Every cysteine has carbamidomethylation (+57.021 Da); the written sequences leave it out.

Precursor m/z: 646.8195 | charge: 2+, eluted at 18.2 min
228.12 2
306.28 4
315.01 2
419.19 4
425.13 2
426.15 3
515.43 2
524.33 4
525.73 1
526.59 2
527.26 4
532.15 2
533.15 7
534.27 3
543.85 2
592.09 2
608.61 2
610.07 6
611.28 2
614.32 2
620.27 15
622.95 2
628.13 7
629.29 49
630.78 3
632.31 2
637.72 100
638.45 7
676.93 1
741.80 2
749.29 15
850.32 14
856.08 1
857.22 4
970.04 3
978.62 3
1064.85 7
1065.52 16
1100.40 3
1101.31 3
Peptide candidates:
1) QVSQTTNDLMR	very high
Modified residues: none
Precursor error: +4.2 ppm
Bond coverage: 6 of 10
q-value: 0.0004
Taxon: Trichococcus patagoniensis
Observed mass: 1291.624 Da
Order taken from the database: Q1-V2, T6-D8, M10-R11
Annotation: 228.12 [b2], 306.28 [y2], 419.19 [y3], 425.13 [b4-H2O], 426.15 [b4-NH3], 527.26 [b5-NH3], 637.72 [prec-H2O 2+], 749.29 [y6], 850.32 [y7], 857.22 [b8-NH3], 978.62 [y8], 1065.52 [y9], 1100.40 [b10-H2O]

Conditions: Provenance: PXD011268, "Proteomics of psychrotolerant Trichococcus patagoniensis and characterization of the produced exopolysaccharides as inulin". Sample origin: Trichococcus patagoniensis. Cells lysed by French press; 40 µg protein run briefly on SDS gel, Coomassie stained, reduced and carbamidomethylated, cut into 4 slices, in-gel trypsin digestion; nanoLC–LTQ-Orbitrap XL MS/MS. Experimental condition: strain: DSM 18806T; material: cells; treatment: growth at 0 °C; extract: French press lysate, in-gel tryptic digest; fraction: gel slice b. Proteins were subjected to digestion with trypsin. Precursors were fragmented using CID. The fragment scans are low resolution (about ±0.5 m/z).